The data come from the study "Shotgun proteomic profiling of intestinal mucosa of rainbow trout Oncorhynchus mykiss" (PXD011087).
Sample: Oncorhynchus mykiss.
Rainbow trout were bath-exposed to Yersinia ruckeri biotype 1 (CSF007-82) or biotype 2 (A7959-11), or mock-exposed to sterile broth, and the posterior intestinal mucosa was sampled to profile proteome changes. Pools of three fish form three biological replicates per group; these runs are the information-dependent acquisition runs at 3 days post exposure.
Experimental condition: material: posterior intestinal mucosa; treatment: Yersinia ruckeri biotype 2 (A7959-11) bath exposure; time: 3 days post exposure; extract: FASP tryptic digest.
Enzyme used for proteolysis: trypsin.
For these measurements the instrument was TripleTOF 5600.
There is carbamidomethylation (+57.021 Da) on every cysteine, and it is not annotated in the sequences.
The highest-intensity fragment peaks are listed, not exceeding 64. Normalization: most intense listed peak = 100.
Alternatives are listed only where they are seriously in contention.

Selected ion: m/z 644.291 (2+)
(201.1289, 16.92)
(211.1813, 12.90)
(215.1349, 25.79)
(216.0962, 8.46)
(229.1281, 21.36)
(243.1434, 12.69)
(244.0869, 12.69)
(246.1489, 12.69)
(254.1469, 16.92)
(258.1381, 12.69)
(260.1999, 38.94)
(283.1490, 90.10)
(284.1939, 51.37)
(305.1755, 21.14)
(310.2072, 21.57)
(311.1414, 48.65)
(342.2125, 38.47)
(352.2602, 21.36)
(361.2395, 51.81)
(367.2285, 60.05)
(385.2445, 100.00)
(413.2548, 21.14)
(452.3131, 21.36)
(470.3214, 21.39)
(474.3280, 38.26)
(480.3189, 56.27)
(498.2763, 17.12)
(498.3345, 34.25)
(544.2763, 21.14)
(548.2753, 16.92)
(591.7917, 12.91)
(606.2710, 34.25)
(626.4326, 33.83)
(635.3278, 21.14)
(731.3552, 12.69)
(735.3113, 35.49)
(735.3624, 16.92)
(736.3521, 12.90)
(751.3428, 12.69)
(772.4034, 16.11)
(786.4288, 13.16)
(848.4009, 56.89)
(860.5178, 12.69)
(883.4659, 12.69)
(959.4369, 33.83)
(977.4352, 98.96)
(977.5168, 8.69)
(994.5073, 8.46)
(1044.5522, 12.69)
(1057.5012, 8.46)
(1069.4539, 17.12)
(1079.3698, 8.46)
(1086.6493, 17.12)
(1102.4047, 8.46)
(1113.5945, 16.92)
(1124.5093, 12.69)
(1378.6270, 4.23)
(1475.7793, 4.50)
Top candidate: YFEIEEGDGTK
Est. probability: 0.99
Matched intensity: 27% | Bonds covered: 5 of 10 | Residues the ladder does not order: E6-K11
Matched peaks:
606.2710 → y6
735.3113 → y7
848.4009 → y8
977.4352 → y9
1124.5093 → y10
311.1414 → b2
959.4369 → y9-H2O
283.1490 → a2